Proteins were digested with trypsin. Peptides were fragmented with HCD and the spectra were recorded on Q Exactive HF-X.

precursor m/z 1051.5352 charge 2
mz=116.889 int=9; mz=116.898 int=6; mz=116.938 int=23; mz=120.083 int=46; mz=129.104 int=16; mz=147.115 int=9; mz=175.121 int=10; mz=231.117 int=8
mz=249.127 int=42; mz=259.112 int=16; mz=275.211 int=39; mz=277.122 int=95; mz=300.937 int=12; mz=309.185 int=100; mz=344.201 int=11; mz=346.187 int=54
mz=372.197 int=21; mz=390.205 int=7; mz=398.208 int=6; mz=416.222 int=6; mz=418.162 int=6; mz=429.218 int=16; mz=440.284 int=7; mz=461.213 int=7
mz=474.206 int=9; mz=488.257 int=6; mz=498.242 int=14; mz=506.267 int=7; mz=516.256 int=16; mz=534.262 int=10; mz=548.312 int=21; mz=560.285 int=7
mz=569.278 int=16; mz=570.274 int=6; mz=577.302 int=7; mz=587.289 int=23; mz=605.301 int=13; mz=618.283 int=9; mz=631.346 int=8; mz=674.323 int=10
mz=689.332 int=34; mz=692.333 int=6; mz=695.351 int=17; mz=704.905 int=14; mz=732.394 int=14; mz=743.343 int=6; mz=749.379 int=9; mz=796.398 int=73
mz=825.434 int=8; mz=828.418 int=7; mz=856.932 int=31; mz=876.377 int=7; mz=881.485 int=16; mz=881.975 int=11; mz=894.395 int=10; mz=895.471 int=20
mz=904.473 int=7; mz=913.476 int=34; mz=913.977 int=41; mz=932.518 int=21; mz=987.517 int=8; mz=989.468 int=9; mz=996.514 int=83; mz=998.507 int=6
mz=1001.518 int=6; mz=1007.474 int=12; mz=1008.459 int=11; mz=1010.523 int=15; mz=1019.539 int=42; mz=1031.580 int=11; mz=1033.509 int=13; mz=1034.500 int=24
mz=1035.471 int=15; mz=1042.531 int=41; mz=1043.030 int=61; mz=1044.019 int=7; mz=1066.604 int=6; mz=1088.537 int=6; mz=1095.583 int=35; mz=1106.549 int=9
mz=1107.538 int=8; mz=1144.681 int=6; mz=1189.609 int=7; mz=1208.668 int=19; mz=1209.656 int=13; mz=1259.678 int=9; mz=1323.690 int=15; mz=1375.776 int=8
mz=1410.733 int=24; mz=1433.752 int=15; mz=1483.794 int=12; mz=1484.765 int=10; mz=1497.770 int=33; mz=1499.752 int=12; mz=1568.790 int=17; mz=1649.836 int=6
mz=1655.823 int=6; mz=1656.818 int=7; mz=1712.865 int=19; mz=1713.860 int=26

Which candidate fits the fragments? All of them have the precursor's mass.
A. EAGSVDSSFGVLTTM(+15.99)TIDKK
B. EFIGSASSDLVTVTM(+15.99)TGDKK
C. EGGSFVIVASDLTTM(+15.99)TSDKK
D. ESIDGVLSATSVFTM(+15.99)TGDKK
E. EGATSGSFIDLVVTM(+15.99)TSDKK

EFIGSASSDLVTVTM(+15.99)TGDKK, option B. Matched b and y fragment ions: 2 for A, 27 for B, 2 for C, 6 for D and 3 for E.

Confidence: 99%
Peak assignments: 120.083 is Imm-F, 129.104 is y1-18, 147.115 is y1, 249.127 is a2, 259.112 is b2-18, 275.211 is y2, 277.122 is b2, 372.197 is b3-18, 390.205 is b3, 429.218 is b4-18, 506.267 is a5, 516.256 is b5-18, 534.262 is b5, 548.312 is y5, 577.302 is a6, 587.289 is b6-18, 605.301 is b6, 631.346 is y6-64, 674.323 is b7-18, 692.333 is b7, 695.351 is y6, 732.394 is y7-64, 749.379 is y14^2, 796.398 is y7, 828.418 is y16^2, 856.932 is y17^2, 876.377 is b9-18, 894.395 is b9, 895.471 is y8, 904.473 is y18-18^2, 913.476 is y18^2, 913.977 is y18^2+i, 932.518 is y9-64, 989.468 is b10-18, 996.514 is y9, 1007.474 is b10, 1019.539 is p-64^2, 1031.580 is y10-64, 1042.531 is p-18^2, 1043.030 is p-17^2, 1088.537 is b11-18, 1095.583 is y10, 1106.549 is b11, 1208.668 is y11, 1323.690 is y12, 1410.733 is y13, 1497.770 is y14, 1568.790 is y15, 1655.823 is y16, 1656.818 is y16+i, 1712.865 is y17, 1713.860 is y17+i